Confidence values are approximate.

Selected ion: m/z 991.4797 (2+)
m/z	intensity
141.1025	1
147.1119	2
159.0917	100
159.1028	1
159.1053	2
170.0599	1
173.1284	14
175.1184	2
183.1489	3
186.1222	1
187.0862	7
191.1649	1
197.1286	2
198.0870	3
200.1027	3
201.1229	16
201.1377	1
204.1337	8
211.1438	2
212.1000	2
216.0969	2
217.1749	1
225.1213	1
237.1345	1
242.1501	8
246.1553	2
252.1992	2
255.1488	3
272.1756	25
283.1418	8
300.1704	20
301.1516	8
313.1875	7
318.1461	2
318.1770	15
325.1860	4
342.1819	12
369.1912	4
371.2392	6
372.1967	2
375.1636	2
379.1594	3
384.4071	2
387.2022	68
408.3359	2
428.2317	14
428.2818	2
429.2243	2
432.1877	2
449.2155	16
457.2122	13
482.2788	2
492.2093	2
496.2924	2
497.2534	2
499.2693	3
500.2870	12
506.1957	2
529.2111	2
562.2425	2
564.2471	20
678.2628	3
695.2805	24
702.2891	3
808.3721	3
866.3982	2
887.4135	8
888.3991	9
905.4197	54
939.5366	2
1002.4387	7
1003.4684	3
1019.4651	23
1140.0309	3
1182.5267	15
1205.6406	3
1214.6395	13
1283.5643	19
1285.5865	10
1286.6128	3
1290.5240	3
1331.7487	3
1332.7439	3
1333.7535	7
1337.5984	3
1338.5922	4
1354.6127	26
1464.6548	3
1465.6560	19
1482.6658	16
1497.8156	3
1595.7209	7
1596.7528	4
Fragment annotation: 147.1119 is y1+ +K, 204.1337 is y2+ +G, 318.1770 is y3+ +N, 449.2155 is y4+ +M, 564.2471 is y5+ +D, 695.2805 is y6+ +M, 808.3721 is y7+ +I, 905.4197 is y8+ +P, 1019.4651 is y9+ +N, 1182.5267 is y10+ +Y, 1283.5643 is y11+ +T, 1354.6127 is y12+ +A, 1482.6658 is y13+ +Q, 201.1229 is b2+ +SI, 387.2022 is b3+ +W, 500.2870 is b4+ +I, 186.1222 is y2-H2O+, 301.1516 is y3-NH3+, 432.1877 is y4-NH3+, 678.2628 is y6-NH3+, 887.4135 is y8-H2O+, 888.3991 is y8-NH3+, 1002.4387 is y9-NH3+, 1337.5984 is y12-NH3+, 1464.6548 is y13-H2O+, 1465.6560 is y13-NH3+, 369.1912 is b3-H2O+, 482.2788 is b4-H2O+, 173.1284 is a2+, 183.1489 is internal-PI-CO, 200.1027 is internal-QA, 211.1438 is internal-PI, 242.1501 is internal-IQ, 272.1756 is internal-IW-CO, 300.1704 is internal-IW, 313.1875 is internal-IQA, 325.1860 is internal-NPI, 342.1819 is internal-PIM, 375.1636 is internal-YNP, 379.1594 is internal-TYN, 428.2317 is internal-WIQ, 457.2122 is internal-PIMD, 499.2693 is internal-WIQA, 702.2891 is internal-PIMDMN, 159.0917 is imm(W), 1338.5922 is y12-NH3+ M+1
Best hit: SIWIQATYNPIMDMNGK, probability 99%
Chemical formula: C88H136N22O26S2 | Calculated monoisotopic mass: 1980.9438 Da | Intensity explained: 82% | Cleavages seen: 15 of 16 | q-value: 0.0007 | Source protein: Chemotaxis protein (B9G79_05090, A0A1Z3N6B9) | Species: Bdellovibrio bacteriovorus | Precursor neutral mass: 1980.945 Da

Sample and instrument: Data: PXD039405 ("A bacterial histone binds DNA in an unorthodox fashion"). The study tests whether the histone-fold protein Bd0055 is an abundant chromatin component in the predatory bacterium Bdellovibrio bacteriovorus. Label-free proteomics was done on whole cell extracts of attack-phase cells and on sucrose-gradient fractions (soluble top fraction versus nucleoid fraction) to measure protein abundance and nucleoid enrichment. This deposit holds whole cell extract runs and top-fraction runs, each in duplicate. Protease: trypsin. Which fragmentation method? HCD.